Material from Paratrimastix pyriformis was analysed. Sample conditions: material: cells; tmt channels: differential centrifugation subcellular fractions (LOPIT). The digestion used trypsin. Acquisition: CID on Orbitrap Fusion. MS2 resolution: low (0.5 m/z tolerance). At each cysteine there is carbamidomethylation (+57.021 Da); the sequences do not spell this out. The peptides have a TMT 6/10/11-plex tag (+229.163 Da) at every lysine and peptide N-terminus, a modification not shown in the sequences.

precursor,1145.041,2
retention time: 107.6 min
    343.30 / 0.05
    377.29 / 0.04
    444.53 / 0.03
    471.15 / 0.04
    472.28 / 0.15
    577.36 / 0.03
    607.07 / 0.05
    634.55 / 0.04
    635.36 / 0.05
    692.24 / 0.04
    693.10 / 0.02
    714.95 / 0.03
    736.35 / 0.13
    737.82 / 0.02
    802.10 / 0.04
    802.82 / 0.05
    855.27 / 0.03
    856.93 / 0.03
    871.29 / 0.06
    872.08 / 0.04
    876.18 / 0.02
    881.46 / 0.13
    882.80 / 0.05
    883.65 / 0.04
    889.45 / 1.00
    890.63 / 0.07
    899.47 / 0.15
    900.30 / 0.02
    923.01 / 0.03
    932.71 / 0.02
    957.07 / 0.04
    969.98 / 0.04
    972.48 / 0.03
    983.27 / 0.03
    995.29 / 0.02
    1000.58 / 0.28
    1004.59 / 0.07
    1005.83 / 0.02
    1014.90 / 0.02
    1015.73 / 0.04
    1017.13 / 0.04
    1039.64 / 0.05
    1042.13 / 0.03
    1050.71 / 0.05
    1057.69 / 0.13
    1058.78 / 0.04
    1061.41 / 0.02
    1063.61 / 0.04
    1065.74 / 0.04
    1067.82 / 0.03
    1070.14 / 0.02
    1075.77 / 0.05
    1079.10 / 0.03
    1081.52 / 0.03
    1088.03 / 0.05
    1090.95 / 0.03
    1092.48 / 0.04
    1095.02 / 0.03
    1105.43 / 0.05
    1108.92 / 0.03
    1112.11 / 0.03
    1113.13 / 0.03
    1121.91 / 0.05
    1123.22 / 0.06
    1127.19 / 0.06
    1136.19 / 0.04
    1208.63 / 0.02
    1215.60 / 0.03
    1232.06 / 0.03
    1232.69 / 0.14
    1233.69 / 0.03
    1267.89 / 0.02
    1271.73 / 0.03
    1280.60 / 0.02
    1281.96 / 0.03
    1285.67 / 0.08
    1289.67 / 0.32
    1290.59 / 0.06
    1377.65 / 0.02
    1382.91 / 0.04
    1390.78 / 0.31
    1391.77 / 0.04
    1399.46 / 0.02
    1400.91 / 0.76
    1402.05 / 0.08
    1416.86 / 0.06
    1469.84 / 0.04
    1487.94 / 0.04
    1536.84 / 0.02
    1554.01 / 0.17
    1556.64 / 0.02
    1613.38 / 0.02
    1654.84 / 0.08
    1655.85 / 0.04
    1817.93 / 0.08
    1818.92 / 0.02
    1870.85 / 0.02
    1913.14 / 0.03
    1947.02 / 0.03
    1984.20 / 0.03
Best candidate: LEYTYTGPMDSPQAEAMR 99%
Modifications: only the fixed ones | Formula: C96[13C]4H154N23[15N]O33S2 | Monoisotopic mass: 2288.0656 Da | Intensity explained: 71% | Backbone bonds with an ion: 13 of 17 | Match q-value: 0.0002 | From protein: Small nuclear ribonucleoprotein component (PAPYR_3939, A0ABQ8UKZ9) | Protein's organism: Paratrimastix pyriformis | Order not fixed by the main ion series: P8-M9, P12-Q13, A14-E15, M17-R18
Interpreted peaks: b(1) at 343.30, y(3) at 377.29, a(2) at 444.53, b(2) at 472.28, y(5) at 577.36, b(3) at 635.36, b(4) at 736.35, b(5)-H2O at 881.46, y(8) at 889.45, y(8) isotope at 890.63, b(5) at 899.47, b(5) isotope at 900.30, b(6) at 1000.58, y(9) at 1004.59, b(7)-H2O at 1039.64, b(7) at 1057.69, b(7) isotope at 1058.78, y(11)-NH3 at 1215.60, y(11) at 1232.69, y(11) isotope at 1233.69, b(9)-H2O at 1267.89, y(12)-H2O at 1271.73, b(9) at 1285.67, y(12) at 1289.67, y(12) isotope at 1290.59, b(10)-H2O at 1382.91, y(13) at 1390.78, y(13) isotope at 1391.77, b(10) at 1400.91, b(10) isotope at 1402.05, b(11)-H2O at 1469.84, b(11) at 1487.94, y(14)-NH3 at 1536.84, y(14) at 1554.01, y(15) at 1654.84, y(15) isotope at 1655.85, y(16) at 1817.93, y(16) isotope at 1818.92, b(15) at 1913.14, y(17) at 1947.02, b(16) at 1984.20